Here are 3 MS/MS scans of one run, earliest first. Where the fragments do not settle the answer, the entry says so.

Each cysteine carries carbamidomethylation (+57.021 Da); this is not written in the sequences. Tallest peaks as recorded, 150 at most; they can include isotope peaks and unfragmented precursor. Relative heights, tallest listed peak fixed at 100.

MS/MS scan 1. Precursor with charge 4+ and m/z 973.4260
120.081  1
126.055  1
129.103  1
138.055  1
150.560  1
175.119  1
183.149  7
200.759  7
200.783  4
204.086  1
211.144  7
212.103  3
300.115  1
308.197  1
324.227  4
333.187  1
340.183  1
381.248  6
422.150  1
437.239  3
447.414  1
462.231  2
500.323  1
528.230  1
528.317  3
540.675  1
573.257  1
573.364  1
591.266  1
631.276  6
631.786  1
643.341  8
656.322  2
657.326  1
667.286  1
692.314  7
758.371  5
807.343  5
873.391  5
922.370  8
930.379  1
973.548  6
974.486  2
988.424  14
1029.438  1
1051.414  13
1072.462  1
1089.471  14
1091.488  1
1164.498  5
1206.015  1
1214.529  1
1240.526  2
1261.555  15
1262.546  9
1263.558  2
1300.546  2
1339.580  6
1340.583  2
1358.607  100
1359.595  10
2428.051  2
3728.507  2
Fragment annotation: none made
Possible sequences: unassigned
Measured neutral mass: 3889.675 Da

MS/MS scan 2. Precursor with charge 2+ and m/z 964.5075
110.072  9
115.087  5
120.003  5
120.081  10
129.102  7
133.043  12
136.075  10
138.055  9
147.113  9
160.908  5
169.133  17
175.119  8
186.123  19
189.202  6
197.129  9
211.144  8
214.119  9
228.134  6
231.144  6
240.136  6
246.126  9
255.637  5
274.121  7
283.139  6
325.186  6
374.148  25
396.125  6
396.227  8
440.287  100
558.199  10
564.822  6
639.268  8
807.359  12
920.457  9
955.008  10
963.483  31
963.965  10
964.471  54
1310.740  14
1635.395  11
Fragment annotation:
- 147.113: y1
- 440.287: y4
- 1310.740: y12
- 214.119: b2
- 374.148: b3
- 129.102: y1-H2O
- 186.123: a2
- 169.133: internal PV-CO
- 197.129: internal PV
- 211.144: internal LP
- 228.134: internal NL
- 246.126: internal CL-CO
- 274.121: internal CL
- 325.186: internal NLP
- 133.043: C(cam) immonium
Possible sequences:
1. NVCLMTDSNLINLPPVK	moderate, 75%
Measured neutral mass: 1927.000 Da

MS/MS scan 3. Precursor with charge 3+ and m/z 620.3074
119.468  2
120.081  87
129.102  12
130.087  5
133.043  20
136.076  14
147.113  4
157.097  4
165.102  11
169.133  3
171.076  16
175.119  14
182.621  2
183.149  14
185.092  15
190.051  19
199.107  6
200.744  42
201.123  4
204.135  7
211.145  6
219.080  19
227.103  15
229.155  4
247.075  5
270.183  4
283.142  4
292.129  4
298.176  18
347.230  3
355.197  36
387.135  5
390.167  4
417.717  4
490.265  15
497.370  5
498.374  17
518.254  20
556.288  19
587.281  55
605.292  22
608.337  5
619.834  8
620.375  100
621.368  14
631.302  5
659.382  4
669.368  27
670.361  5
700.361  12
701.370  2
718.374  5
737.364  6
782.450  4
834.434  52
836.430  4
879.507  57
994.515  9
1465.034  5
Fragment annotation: none made
Possible sequences: no reliable match
Measured neutral mass: 1857.900 Da

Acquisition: This sample is of Apis mellifera origin. The study asks why honey bees selected for royal jelly production raise far more queens, focusing on sensory differences in nurse bees. Antennal proteomes of nurse bees from unselected Italian bees and royal jelly bees (3 colonies each) were compared by label-free quantification. The peptides result from digestion with trypsin. Note that the instrument was Q Exactive.